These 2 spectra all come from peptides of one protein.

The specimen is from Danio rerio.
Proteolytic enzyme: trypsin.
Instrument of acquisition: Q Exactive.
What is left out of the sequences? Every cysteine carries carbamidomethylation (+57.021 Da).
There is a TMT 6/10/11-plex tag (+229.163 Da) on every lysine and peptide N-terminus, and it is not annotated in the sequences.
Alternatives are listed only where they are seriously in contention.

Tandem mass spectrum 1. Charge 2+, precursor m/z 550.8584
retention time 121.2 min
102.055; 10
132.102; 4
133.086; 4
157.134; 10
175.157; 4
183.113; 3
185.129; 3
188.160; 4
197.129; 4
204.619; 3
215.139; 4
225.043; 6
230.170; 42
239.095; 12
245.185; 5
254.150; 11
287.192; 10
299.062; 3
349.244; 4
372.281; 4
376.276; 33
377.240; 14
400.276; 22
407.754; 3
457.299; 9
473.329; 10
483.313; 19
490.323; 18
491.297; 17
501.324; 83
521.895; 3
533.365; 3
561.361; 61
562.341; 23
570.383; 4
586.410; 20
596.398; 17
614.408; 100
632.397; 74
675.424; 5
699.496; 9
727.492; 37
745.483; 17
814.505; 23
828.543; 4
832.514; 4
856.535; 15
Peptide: GLTLIEIL
Confidence: almost certain
Fragment assignments:
b4 614.408
b3 501.324
cleaved tag 230.170
b5 727.492
b2 400.276
a4 586.410
b3-H2O 483.313
b4-H2O 596.398
b6 856.535
immonium E 102.055
b1 287.192
a3 473.329
a5 699.496
y2 245.185
y1 132.102
a2 372.281
a6 828.543
internal-LT 215.139
internal-LT-H2O 197.129

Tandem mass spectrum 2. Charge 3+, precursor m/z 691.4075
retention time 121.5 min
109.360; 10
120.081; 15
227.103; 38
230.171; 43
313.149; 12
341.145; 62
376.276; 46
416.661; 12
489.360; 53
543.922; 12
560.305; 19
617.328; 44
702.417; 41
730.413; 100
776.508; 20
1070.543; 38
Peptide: GLCGIPENLISSLLK
Confidence: almost certain
Fragment assignments:
b5 730.413
internal-PEN 341.145
y2 489.360
y1 376.276
b4 617.328
cleaved tag 230.171
a5 702.417
internal-PE 227.103
b8 1070.543
y5 776.508
b3 560.305

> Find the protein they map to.
Succinyl-CoA:3-ketoacid-coenzyme A transferase (oxct1b, Q08CC2).

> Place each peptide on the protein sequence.
GLCGIPENLISSLLK (73-87), GLTLIEIL (491-498).

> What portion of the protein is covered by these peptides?
4% of the protein: 23 of 526 residues.